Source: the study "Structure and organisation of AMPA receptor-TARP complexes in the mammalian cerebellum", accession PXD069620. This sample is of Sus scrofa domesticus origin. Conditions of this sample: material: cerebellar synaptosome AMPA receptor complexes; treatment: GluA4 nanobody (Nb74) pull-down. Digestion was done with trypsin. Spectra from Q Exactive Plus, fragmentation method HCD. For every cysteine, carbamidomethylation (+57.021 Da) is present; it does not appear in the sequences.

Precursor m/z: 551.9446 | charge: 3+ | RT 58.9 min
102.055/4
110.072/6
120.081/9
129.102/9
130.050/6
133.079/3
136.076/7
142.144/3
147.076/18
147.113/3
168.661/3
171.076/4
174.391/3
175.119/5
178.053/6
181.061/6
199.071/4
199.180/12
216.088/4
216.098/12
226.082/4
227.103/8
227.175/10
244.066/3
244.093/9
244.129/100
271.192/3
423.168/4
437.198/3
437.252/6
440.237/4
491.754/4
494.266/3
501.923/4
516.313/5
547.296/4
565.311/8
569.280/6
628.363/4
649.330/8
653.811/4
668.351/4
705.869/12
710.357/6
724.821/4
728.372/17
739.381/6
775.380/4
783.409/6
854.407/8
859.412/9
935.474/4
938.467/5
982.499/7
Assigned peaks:
102.055 → E immonium
110.072 → H immonium
175.119 → y(1)
216.098 → a(2)
226.082 → b(2)-H2O
244.093 → b(2)
440.237 → y(3)
491.754 → y(8) 2+
569.280 → y(4)
649.330 → y(11) 2+
668.351 → y(5)
705.869 → y(12) 2+
739.381 → y(6)
854.407 → y(7)
982.499 → y(8)
Leading candidate: NELDSLKDAVEHQR
Match probability: 99%
Lower-ranked matches: none
Explained intensity: 23% | Bond coverage: 9 of 13 | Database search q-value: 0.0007 | Order not shown by the fragments: N1-E2, D4-L6, H12-Q13